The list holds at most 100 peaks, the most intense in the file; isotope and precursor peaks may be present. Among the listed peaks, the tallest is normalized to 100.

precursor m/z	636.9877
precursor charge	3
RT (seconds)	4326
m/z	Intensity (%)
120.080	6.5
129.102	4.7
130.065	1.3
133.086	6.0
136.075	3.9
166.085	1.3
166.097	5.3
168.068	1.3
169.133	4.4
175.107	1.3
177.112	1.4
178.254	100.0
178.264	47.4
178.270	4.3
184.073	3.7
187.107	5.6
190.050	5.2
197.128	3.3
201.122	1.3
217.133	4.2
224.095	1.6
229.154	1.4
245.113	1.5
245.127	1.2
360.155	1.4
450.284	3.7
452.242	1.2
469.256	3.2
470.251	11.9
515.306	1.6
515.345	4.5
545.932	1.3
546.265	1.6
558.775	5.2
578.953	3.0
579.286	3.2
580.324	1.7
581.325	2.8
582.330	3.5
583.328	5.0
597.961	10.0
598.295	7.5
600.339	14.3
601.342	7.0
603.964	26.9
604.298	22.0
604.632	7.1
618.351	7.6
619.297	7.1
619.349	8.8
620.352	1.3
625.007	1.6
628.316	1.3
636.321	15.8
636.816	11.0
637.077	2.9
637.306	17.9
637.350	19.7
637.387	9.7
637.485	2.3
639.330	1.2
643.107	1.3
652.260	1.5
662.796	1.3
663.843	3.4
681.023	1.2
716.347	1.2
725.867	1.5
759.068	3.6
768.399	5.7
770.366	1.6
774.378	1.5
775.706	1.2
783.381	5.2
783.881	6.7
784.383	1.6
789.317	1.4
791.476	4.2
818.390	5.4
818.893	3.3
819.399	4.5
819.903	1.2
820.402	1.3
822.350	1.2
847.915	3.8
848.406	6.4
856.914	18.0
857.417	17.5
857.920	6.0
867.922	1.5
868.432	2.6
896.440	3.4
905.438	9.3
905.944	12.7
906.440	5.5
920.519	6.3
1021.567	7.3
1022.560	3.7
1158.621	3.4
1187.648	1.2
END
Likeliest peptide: VPFDYEHTESFRLLVG
Chance of being right: 0.99
Elemental formula: C89H129N21O26 | Cleavages seen: 9 of 15 | Taxon: Homo sapiens | Observed mass: 1907.941 Da | Order not shown by the fragments: Y5-E6, S10-L14, V15-G16
Peak annotations: immonium F 120.08, immonium Y 136.08, a2+ 169.13, y2+ 175.11, b2+ 197.13, y15+++ 603.96, y15+++ isotope 604.30, y15+++ 2nd isotope 604.63, y12++ 725.87, y13-H2O++ 774.38, y13++ 783.38, y13++ isotope 783.88, y13++ 2nd isotope 784.38, y7+ 791.48, y14-H2O++ 847.92, y14-NH3++ 848.41, y14++ 856.91, y14++ isotope 857.42, y14++ 2nd isotope 857.92, b14++ 867.92, y15-H2O++ 896.44, y15++ 905.44, y15++ isotope 905.94, y15++ 2nd isotope 906.44, y8+ 920.52, y9+ 1021.57, y10+ 1158.62

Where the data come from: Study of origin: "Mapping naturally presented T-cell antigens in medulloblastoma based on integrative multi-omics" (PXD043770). Sample species: Homo sapiens. The sample: material: brain tumor tissue; clinical group: medulloblastoma; extract: HLA class II immunoprecipitation (Tü39 and L243). Peptides analyzed as is, no protease digest. Tandem mass spectra were obtained on Orbitrap Fusion Lumos by means of HCD fragmentation.